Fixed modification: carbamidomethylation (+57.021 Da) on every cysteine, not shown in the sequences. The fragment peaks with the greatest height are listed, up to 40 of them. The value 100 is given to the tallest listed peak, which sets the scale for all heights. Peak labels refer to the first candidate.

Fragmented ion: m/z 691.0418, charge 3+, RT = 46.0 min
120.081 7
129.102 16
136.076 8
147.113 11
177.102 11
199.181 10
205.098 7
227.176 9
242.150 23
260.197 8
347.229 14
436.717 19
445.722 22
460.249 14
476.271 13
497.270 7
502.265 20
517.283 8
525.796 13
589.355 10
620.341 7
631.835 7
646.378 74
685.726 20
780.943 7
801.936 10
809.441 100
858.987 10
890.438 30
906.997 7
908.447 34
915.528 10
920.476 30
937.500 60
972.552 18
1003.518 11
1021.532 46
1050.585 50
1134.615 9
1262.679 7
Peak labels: y1 +K at 147.113, y2 +L at 260.197, y3 +S at 347.229, y4 +E at 476.271, y5 +L at 589.355, y6 +G at 646.378, y7 +Y at 809.441, y8 +Q at 937.500, y9 +L at 1050.585, y9^2+ at 525.796, b2 +GF at 205.098, b6 at 620.341, b9 +NSS at 908.447, b10 +I at 1021.532, b11 +L at 1134.615, b12 +Q at 1262.679, b12^2+ at 631.835, y1-H2O at 129.102, y8-NH3 at 920.476, y8-H2O^2+ at 460.249, y9-NH3^2+ at 517.283, b9-H2O at 890.438, b9-H2O^2+ at 445.722, b10-H2O at 1003.518, b10-H2O^2+ at 502.265, a2 at 177.102, internal IL-CO at 199.181, internal IL at 227.176, internal LQ at 242.150, F immonium at 120.081, Y immonium at 136.076
Best candidate: GFSKTVNSSILQYGLESLK
Estimated confidence: 99%
Mods: none
Error: +1.9 ppm
Share of listed intensity explained: 86%
Bond coverage: 12 of 18

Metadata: Sample conditions: run type: standard. For these spectra the fragmentation method was HCD. No biological sample was used; the peptides were synthesised.